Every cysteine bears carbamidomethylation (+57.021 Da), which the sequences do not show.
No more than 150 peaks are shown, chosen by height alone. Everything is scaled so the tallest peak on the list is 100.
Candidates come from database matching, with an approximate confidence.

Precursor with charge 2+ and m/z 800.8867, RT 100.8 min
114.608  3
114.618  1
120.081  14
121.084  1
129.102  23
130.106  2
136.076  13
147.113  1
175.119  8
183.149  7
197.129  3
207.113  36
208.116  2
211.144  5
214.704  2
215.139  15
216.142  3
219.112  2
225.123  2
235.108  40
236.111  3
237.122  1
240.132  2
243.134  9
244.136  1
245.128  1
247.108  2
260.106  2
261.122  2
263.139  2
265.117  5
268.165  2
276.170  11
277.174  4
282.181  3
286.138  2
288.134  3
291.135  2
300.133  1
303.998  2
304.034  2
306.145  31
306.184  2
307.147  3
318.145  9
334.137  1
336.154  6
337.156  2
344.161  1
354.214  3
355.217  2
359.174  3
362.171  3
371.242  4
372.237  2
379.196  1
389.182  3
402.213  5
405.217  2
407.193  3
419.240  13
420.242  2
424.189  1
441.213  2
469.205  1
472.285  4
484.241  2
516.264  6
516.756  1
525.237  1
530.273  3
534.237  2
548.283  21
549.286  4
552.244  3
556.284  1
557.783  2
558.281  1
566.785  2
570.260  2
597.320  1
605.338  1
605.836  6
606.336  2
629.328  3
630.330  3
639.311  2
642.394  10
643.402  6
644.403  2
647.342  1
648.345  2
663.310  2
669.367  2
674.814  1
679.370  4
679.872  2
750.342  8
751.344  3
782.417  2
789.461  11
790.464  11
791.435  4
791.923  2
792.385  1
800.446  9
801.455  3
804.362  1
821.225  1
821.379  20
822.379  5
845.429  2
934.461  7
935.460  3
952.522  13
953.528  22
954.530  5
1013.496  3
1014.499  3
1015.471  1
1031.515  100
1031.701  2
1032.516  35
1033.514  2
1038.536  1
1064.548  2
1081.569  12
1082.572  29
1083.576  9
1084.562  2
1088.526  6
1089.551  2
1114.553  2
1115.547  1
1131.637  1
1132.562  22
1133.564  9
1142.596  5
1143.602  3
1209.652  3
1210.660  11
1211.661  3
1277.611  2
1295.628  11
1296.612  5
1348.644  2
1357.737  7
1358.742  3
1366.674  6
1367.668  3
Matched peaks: y1 at 175.119 | y3 at 419.240 | y4 at 548.283 | y5 at 663.310 | y6 at 750.342 | y7 at 821.379 | y8 at 934.461 | y9 at 1031.515 | y9²⁺ at 516.264 | y10 at 1132.562 | y10²⁺ at 566.785 | y11 at 1295.628 | y12 at 1366.674 | b2 at 235.108 | b3 at 306.145 | b4 at 469.205 | b5 at 570.260 | y3-NH3 at 402.213 | y4-H2O at 530.273 | y9-H2O at 1013.496 | y10-H2O at 1114.553 | y10-H2O²⁺ at 557.783 | y11-H2O at 1277.611 | y11-H2O²⁺ at 639.311 | y12-H2O at 1348.644 | b3-H2O at 288.134 | b5-H2O at 552.244 | a2 at 207.113 | a4 at 441.213 | int(PI-CO) at 183.149 | int(PI) at 211.144 | int(FA) at 219.112 | int(YT-CO) at 237.122 | int(PF) at 245.128 | int(YT-H2O) at 247.108 | int(YT) at 265.117 | int(PIA) at 282.181 | int(AYT-H2O) at 318.145 | int(AYT) at 336.154 | int(YTP-H2O) at 344.161 | int(YTP) at 362.171 | int(PIASD) at 484.241 | imm F at 120.081 | imm Y at 136.076 | imm F M+1 at 121.084 | a2 M+1 at 208.116 | b2 M+1 at 236.111 | b3 M+1 at 307.147 | int(AYT) M+1 at 337.156 | y3 M+1 at 420.242 | y4 M+1 at 549.286 | y10-H2O²⁺ M+1 at 558.281 | y6 M+1 at 751.344 | y7 M+1 at 822.379 | y8 M+1 at 935.460 | y9-H2O M+1 at 1014.499 | y9 M+1 at 1032.516 | y9 M+2 at 1033.514 | y10-H2O M+1 at 1115.547 | y10 M+1 at 1133.564 | y12 M+1 at 1367.668
Top candidate: SFAYTPIASDEPFR
Probability: 0.99
Formula: C74H105N17O23
Error: +1.2 ppm
Share of listed intensity explained: 58%
Cleavages seen: 11 of 13
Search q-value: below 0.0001
Species: Helicobacter cinaedi
Neutral mass: 1599.759 Da
Order taken from the database: S1-F2, P12-F13

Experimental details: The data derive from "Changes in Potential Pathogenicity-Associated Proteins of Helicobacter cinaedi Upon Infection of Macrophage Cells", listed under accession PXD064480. The origin of the sample is Helicobacter cinaedi CCUG 18818 = ATCC BAA-847. Bacterial cells lysed in SDS/urea, reduced with DTT, alkylated with iodoacetamide, trypsin digested, StageTip desalted; nanoLC on 50 cm C18 column, Q Exactive HF-X DDA top-15 HCD; Mascot and X! Tandem search. Recorded for this sample: strain: ATCC BAA-847. The enzyme used for digestion was trypsin.